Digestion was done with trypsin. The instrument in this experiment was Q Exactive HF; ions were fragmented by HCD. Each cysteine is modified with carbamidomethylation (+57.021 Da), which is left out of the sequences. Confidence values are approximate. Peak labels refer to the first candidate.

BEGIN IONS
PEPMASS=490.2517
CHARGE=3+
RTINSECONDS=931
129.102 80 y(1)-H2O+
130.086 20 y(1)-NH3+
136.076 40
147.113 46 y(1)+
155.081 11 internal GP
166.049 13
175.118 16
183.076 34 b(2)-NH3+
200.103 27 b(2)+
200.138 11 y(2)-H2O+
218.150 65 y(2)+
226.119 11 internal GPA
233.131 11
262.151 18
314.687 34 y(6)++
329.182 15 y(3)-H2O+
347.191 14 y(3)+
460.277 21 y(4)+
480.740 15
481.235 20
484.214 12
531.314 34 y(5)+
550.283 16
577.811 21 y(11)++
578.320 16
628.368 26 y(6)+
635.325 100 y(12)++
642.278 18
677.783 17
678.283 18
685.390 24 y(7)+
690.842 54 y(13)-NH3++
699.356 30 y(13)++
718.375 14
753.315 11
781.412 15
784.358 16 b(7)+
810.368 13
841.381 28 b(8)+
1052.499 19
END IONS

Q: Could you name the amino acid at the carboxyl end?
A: Lysine, K.

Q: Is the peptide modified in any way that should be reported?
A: No, none.

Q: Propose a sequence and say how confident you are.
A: AQDRPSEGPALEAK (99%)

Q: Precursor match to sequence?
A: Referenced to the computed m/z of 490.2512, the error is +1.0 ppm.